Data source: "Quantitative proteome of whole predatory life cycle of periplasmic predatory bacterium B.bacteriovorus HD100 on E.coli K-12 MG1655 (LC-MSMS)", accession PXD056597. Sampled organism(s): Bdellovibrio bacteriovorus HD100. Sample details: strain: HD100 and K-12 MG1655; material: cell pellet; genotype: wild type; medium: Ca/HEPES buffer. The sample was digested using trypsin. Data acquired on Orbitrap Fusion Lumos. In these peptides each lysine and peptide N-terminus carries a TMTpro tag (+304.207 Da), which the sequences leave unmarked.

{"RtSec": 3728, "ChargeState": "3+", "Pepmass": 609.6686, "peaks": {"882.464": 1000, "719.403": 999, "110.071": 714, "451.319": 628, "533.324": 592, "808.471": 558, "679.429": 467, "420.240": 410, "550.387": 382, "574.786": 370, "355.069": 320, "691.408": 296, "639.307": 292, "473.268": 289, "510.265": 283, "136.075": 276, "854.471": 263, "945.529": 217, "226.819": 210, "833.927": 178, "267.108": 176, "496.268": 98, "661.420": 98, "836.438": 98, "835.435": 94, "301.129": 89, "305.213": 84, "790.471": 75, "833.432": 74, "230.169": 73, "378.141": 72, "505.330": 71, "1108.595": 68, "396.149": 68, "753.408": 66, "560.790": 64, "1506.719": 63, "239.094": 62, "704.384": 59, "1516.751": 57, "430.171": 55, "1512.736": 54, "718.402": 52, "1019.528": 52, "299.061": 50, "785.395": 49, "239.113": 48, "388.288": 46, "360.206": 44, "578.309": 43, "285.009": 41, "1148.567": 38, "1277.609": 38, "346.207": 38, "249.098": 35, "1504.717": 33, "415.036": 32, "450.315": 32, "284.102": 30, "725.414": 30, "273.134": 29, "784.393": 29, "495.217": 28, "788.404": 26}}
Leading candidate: DLWYHEEVK - 0.99
Modifications: only the fixed ones
Theoretical neutral mass: 1825.9860 Da
Precursor error: -1.1 ppm
Matched intensity: 81%
Species: Bdellovibrio bacteriovorus
Measured neutral mass: 1825.984 Da
Order not fixed by the main ion series: none
What each peak is: 110.071 imm. H, 136.075 imm. Y, 239.113 int HE-CO, 249.098 int HE-H2O, 267.108 int HE, 273.134 int YH-CO, 301.129 int YH, 305.213 whole tag, 378.141 int HEE-H2O, 396.149 int HEE, 420.240 b1, 430.171 int YHE, 451.319 y1, 473.268 y5^2, 495.217 int HEEV, 505.330 a2, 510.265 b5^2, 533.324 b2, 550.387 y2, 574.786 b6^2, 639.307 b7^2, 661.420 y3-H2O, 679.429 y3, 691.408 a3, 704.384 y8^2, 719.403 b3, 808.471 y4, 854.471 a4, 882.464 b4, 945.529 y5, 1019.528 b5, 1108.595 y6, 1148.567 b6, 1277.609 b7